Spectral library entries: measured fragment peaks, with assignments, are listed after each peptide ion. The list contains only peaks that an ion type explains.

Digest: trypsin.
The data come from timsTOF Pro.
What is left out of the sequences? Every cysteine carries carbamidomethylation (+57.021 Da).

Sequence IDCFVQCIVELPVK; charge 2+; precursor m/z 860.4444
[276.064, 3](int DC)  [280.111, 5](int CF-CO)  [308.106, 4](int CF)  [343.232, 28](y3)  [361.153, 7](a3)
[389.147, 32](b3)  [402.177, 3](int QCI)  [407.173, 9](int CFV)  [423.132, 14](int DCF)  [456.316, 21](y4)
[501.250, 3](int VQCI)  [502.229, 3](int CIVE)  [508.219, 8](a4)  [522.200, 17](int DCFV)  [535.232, 6](int CFVQ)
[536.216, 21](b4)  [585.359, 25](y5)  [607.289, 11](a5)  [635.284, 22](b5)  [684.428, 36](y6)
[735.350, 3](a6)  [763.341, 11](b6)  [797.511, 27](y7)  [923.370, 14](b7)  [957.540, 60](y8)
[1036.455, 12](b8)  [1068.571, 18](y9-NH3)  [1085.601, 100](y9)  [1135.524, 6](b9)  [1184.667, 47](y10)
[1264.565, 9](b10)  [1331.736, 19](y11)  [1491.766, 24](y12)  [1606.790, 6](y13)
Estimated confidence: very high, 99%